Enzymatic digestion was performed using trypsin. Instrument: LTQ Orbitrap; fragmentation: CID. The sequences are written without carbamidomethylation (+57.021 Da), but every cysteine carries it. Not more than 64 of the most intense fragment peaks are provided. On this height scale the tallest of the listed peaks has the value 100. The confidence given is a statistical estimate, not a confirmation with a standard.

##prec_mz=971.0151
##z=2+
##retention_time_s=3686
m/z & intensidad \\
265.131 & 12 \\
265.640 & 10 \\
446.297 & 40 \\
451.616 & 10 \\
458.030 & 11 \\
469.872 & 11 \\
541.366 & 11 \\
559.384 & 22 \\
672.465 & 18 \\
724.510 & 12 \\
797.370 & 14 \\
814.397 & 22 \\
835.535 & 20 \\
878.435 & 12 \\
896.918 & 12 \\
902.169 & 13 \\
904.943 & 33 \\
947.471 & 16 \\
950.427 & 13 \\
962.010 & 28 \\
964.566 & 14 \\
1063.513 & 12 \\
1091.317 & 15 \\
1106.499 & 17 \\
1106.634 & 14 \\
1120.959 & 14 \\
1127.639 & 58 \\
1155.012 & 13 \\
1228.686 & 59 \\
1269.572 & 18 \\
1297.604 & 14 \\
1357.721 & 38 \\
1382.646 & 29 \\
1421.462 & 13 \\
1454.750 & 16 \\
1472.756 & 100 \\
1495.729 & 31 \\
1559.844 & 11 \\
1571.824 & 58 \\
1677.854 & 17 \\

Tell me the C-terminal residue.
Lysine, i.e. K.

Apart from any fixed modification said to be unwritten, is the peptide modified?
No.

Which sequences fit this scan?
AANIVDETYEYILTVVK (prob. 0.99)

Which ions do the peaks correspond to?
1472.756 [y12], 1228.686 [y10], 1127.639 [y9], 1571.824 [y13], 446.297 [y4], 1357.721 [y11], 1495.729 [b13], 1382.646 [b12], 962.010 [parent-H2O++], 559.384 [y5], 814.397 [b8], 835.535 [y7], 1269.572 [b11], 672.465 [y6], 1677.854 [b15-H2O], 1106.499 [b10], 1454.750 [y12-H2O], 797.370 [b8-NH3], 964.566 [y8], 541.366 [y5-H2O]

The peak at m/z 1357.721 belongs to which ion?
m/z 1357.721 corresponds to y11, i.e. the last 11 residues (ETYEYILTVVK), charge 1+.

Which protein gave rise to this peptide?
Aminopeptidase P family protein (D7S40_03695, A0A641ABU6), residues 138 to 154 (shared; other genes: 12).

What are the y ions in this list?
y4, y5, y6, y7, y8, y9, y10, y11, y12 and y13.

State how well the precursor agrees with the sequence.
Against the calculated m/z of 971.0144, the error is +0.7 ppm.